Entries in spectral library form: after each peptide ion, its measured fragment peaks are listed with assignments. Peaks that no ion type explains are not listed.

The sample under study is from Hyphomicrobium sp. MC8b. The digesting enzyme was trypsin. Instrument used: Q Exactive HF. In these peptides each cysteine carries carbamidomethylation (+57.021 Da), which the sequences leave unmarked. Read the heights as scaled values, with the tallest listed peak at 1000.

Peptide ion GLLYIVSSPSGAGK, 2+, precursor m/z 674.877
129.102 [425] y1-H2O
130.086 [135] y1-NH3
136.076 [623] immonium Y
143.118 [346] a2
147.113 [252] y1
171.113 [546] b2
186.124 [133] y2-H2O
204.135 [157] y2
249.159 [530] internal-LY-CO
277.154 [308] internal-LY
284.196 [977] b3
313.150 [123] internal-PSGA
332.193 [246] y4
390.240 [50] internal-LLY
447.260 [187] b4
498.263 [110] y6-H2O
516.277 [1000] y6
603.308 [419] y7
672.326 [50] y8-H2O
690.338 [553] y8
789.409 [667] y9
902.488 [365] y10
1065.555 [151] y11
Match confidence: 99%